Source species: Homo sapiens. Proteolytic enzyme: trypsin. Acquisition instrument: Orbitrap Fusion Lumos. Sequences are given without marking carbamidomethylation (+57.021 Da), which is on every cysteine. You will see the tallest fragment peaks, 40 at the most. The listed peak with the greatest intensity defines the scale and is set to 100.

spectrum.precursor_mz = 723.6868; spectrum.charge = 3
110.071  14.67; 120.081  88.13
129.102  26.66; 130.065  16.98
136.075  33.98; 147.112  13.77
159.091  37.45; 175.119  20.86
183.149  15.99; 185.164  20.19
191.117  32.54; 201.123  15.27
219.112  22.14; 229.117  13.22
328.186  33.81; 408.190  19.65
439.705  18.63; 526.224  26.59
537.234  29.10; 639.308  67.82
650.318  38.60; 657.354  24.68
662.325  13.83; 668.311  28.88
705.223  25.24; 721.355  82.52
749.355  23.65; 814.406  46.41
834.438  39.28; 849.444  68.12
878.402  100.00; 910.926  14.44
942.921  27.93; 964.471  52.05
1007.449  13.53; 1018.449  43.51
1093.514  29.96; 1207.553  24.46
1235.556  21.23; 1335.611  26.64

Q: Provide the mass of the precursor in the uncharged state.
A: 2168.039 Da, the result of (m/z minus 1.00728) times 3.

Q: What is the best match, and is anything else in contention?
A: [-17.0265]-QEERLPIDENQLALEM[+15.9949]NK [almost certain, 99%]

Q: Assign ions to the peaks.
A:
ion	m/z
y1-H2O	129.102
y1	147.112
internal ID-CO	201.123
internal ID	229.117
y3	408.190
b4	526.224
y4	537.234
b5	639.308
y5	650.318
y6-CH4SO	657.354
b11^2	668.311
y6	721.355
y7	834.438
b7	849.444
b8	964.471
b9	1093.514
b10	1207.553
b11	1335.611

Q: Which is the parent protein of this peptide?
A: Neprilysin (MME, P08473), residues 258 to 275.

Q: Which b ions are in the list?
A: b4, b5, b7, b8, b9, b10 and b11.

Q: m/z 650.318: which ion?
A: m/z 650.318 is due to y5, that is, the last 5 residues (LEMNK), charge 1+.